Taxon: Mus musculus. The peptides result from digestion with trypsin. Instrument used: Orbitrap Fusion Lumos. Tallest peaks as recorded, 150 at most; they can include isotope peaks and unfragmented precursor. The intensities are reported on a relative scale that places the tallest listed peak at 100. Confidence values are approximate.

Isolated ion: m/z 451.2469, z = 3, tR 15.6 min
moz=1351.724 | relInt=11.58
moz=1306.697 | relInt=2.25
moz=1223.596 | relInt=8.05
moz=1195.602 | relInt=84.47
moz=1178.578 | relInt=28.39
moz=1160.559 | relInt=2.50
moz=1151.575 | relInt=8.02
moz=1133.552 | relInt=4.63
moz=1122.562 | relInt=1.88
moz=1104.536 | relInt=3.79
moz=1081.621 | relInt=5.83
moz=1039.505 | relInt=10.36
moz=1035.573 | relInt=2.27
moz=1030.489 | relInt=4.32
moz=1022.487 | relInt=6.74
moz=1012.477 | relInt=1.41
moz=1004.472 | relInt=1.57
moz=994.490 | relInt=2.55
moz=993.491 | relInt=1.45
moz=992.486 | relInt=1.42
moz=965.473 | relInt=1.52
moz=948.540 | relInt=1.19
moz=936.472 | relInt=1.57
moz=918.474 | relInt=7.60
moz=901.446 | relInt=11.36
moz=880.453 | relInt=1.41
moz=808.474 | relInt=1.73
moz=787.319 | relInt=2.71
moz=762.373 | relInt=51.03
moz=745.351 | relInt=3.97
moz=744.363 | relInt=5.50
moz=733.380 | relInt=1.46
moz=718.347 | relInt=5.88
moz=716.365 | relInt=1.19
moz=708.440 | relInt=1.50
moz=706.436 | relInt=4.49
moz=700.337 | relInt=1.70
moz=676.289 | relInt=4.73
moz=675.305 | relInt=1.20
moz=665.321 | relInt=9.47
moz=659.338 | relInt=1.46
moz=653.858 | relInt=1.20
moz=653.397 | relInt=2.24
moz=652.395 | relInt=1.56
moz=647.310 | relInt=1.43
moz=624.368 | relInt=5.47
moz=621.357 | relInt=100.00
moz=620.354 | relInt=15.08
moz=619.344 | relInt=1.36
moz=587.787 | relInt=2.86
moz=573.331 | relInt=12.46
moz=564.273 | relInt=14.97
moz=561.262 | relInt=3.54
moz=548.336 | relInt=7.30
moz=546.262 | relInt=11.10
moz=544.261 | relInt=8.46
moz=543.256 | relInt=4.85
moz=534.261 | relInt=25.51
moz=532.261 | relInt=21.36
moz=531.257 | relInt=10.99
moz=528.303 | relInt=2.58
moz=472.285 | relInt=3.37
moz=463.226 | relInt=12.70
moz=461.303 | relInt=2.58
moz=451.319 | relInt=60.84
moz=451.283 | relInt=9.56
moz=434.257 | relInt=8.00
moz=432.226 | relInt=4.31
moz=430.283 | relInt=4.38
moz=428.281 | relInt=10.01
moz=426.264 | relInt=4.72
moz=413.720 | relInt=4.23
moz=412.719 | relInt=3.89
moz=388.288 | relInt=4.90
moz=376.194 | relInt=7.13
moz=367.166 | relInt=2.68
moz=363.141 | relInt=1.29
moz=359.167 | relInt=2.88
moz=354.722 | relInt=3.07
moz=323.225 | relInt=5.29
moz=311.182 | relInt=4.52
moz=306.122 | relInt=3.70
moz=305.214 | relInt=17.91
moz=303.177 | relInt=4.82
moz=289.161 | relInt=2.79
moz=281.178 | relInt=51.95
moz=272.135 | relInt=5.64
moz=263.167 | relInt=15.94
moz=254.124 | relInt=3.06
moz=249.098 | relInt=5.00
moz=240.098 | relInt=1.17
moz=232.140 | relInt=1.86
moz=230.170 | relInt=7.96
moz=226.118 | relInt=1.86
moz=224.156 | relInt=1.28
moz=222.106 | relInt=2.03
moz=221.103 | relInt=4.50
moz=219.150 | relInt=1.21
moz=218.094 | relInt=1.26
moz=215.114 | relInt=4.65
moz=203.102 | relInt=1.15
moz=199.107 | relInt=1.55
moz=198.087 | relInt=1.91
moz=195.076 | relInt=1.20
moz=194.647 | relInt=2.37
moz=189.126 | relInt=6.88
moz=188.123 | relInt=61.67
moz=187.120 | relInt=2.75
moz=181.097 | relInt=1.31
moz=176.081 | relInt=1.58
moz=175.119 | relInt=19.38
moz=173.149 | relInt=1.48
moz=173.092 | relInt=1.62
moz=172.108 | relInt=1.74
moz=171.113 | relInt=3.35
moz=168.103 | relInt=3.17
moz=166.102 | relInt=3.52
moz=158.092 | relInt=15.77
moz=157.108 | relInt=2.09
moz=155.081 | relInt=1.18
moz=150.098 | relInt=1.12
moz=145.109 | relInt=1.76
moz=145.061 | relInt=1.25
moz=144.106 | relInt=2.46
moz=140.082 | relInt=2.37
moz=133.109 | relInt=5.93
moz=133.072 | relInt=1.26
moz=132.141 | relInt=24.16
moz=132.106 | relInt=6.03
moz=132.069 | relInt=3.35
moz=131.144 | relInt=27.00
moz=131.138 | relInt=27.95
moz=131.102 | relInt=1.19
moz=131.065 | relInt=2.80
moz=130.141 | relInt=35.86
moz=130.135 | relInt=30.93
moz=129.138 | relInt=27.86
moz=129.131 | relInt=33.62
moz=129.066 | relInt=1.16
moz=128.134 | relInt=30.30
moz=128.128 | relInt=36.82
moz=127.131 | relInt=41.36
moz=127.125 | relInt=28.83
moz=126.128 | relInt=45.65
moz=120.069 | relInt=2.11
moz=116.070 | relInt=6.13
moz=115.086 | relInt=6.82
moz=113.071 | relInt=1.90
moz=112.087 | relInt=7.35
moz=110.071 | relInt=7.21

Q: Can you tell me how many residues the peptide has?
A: The peptide has 10 residues.

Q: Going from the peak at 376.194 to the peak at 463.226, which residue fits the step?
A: They sit 87.032 apart, and that matches serine (S) (residue mass 87.032).

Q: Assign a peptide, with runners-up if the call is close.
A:
- (+304.21)-ERPTTSSGGR (0.99)

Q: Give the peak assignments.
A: 112.087 is imm R-NH3, 126.128 is reporter ion, 127.125 is reporter ion, 127.131 is reporter ion, 128.128 is reporter ion, 128.134 is reporter ion, 129.131 is reporter ion, 129.138 is reporter ion, 130.135 is reporter ion, 130.141 is reporter ion, 131.138 is reporter ion, 131.144 is reporter ion, 132.141 is reporter ion, 157.108 is y1-H2O, 158.092 is y1-NH3, 175.119 is y1, 215.114 is y2-NH3, 232.140 is y2, 272.135 is y3-NH3, 289.161 is y3, 305.214 is tag ion, 359.167 is y4-NH3, 376.194 is y4, 434.257 is b1, 463.226 is y5, 546.262 is y6-H2O, 564.273 is y6, 573.331 is b2-NH3, 647.310 is y7-H2O, 665.321 is y7, 744.363 is y8-H2O, 745.351 is y8-NH3, 762.373 is y8, 901.446 is y9-NH3, 918.474 is y9, 1351.724 is parent

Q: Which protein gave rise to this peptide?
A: Ataxin-3 (Atxn3, Q9CVD2), residues 310 to 319.

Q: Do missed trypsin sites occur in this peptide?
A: Count: 0.

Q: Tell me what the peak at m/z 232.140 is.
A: Peak m/z 232.140 -> y2: the last 2 residues (GR), charge 1+.